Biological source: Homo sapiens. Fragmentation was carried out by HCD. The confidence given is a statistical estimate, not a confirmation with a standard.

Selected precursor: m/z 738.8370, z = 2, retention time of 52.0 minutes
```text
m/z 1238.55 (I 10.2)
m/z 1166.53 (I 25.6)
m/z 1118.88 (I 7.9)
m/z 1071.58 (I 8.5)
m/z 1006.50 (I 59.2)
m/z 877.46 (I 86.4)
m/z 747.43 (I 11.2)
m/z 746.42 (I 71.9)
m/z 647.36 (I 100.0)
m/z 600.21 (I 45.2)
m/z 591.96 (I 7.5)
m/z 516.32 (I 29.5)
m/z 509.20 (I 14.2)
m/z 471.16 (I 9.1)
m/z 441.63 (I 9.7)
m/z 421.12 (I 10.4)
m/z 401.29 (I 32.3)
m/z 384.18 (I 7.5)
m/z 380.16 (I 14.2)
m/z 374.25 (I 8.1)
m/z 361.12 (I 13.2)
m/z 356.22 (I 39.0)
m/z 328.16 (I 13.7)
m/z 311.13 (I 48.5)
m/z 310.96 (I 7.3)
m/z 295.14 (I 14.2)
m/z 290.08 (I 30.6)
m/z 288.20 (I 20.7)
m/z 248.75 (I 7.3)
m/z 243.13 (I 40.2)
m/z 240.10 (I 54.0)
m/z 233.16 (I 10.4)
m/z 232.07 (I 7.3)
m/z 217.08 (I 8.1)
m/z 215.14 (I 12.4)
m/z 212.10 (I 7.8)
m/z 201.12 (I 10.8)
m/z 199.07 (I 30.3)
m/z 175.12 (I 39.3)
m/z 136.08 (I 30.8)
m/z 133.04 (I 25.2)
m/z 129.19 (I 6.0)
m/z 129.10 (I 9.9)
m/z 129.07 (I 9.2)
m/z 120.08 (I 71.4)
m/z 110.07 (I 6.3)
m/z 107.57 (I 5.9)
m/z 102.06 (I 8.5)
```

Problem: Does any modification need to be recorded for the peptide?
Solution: Reportable modification: yes; cyclisation to pyroglutamate on the N-terminus and carbamidomethylation on C4.

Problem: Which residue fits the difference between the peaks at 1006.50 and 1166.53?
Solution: Gap of 160.03 observed, consistent with residue mass 160.03 for cysteine (C) with carbamidomethylation.

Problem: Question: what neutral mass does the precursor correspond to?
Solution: Taking the proton mass 1.00728 off the m/z and then multiplying by 2 gives 1475.659 Da.

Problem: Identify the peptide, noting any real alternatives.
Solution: [Gln->pyro-Glu]-QQAC[Carbamidomethyl]EMVMDILR [99%]

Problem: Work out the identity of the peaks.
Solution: [(102.06, "immonium E"), (133.04, "immonium C(cam)"), (175.12, "y1"), (212.10, "a2"), (232.07, "int. AC[Carbamidomethyl]"), (240.10, "b2"), (288.20, "y2"), (290.08, "int. C[Carbamidomethyl]E"), (311.13, "b3"), (361.12, "int. AC[Carbamidomethyl]E"), (401.29, "y3"), (421.12, "int. C[Carbamidomethyl]EM"), (471.16, "b4"), (516.32, "y4"), (600.21, "b5"), (647.36, "y5"), (746.42, "y6"), (877.46, "y7"), (1006.50, "y8"), (1166.53, "y9")]

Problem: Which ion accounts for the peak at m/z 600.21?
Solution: m/z 600.21 is assigned as b5, that is, the first 5 residues (QQACE), charge 1+.

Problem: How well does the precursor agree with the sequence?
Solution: The calculated m/z is 738.8358, so the error is +1.6 ppm.

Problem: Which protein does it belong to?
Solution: Far upstream element-binding protein 2 (KHSRP, Q92945), residues 293 to 304.

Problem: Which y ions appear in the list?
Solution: y1, y2, y3, y4, y5, y6, y7, y8 and y9.